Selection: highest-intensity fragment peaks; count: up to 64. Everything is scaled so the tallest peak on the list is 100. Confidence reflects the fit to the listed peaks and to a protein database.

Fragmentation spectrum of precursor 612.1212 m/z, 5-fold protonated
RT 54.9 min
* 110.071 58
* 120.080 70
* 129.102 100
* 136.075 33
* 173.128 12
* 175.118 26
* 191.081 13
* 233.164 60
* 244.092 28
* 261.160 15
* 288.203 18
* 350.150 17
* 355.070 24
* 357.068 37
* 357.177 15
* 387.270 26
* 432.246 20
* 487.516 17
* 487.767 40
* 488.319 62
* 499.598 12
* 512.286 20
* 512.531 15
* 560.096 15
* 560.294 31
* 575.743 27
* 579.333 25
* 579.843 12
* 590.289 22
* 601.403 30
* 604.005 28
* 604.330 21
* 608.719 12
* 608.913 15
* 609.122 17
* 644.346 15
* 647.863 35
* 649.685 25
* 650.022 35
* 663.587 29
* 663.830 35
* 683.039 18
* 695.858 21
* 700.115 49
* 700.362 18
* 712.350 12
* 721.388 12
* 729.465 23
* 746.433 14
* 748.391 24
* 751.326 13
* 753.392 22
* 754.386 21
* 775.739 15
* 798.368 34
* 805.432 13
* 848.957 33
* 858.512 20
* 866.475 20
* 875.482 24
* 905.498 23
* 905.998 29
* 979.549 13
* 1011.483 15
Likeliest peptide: FLKQDTYDVHLSLSDHGNKEQLTVIR [firm]
Explained intensity: 49%
Cleavages seen: 16 of 25
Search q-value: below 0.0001
From protein: Cadherin-3 (CDH3, P22223)
Protein's organism: Homo sapiens
Precursor neutral mass: 3055.570 Da
Interpreted peaks:
110.071 Imm-H
120.080 Imm-F
136.075 Imm-Y
175.118 y1
233.164 a2
244.092 internal QD
261.160 b2
288.203 y2
387.270 y3
432.246 y11+++
488.319 y4
499.598 y13+++
560.096 y24^5
560.294 y24^5 13C
579.333 y10++
601.403 y5
604.005 y16+++
608.719 parent-NH3^5
647.863 y11++
649.685 y17+++
650.022 y17+++ 13C
729.465 y6
805.432 y14++
848.957 y15++
858.512 y7
905.498 y16++
905.998 y16++ 13C
1011.483 b8

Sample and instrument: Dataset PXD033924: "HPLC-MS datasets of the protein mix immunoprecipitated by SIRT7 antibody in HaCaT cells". Species sampled: Homo sapiens. Cleaved with trypsin. Which instrument and fragmentation? Orbitrap Fusion and HCD.